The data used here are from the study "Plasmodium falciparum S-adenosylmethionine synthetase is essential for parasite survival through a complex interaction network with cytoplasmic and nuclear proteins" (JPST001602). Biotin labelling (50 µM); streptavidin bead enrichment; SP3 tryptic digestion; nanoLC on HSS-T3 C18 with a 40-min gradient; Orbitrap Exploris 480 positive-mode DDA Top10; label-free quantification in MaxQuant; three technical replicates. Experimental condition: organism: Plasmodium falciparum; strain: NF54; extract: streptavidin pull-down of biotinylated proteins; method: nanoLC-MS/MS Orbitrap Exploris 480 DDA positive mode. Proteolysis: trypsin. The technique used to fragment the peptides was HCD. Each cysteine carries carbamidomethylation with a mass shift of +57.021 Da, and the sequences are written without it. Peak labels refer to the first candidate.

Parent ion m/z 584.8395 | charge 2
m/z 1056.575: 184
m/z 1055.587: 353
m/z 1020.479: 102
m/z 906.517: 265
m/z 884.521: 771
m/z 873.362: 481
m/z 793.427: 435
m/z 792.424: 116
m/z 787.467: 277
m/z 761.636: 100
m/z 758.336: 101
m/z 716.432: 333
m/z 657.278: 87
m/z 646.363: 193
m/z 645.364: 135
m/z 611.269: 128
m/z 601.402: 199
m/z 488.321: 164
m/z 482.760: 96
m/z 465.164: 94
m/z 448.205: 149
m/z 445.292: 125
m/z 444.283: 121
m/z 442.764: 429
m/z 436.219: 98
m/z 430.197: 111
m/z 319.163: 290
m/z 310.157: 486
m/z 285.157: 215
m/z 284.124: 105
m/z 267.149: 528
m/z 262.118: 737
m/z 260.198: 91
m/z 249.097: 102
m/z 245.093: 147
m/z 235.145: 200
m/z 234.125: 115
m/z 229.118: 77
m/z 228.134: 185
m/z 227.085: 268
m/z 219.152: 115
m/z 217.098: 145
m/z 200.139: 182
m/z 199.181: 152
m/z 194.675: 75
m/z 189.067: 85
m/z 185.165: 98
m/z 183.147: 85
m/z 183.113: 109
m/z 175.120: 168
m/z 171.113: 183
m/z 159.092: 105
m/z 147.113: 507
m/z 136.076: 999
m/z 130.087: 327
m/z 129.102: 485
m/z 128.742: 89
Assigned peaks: 175.120 = y1 +R; 488.321 = y4 +SLI; 601.402 = y5 +L; 716.432 = y6 +D; 787.467 = y7 +A; 884.521 = y8 +P; 442.764 = y8++; 1055.587 = y10 +GN; 171.113 = b2 +IG; 285.157 = b3 +N; 267.149 = b3-H2O; 436.219 = b5-NH3; 284.124 = int PAD
Top hit: IGNPADLSLIR
Estimated confidence: 99%
Mods: none
Chemical formula: C51H89N15O16
Monoisotopic mass: 1167.6612 Da
Error: +2.8 ppm
Matched intensity: 29%
Bond coverage: 8 of 10
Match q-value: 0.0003
Specificity: one end was not made by the enzyme
Residues whose order the peaks leave open: S8-I10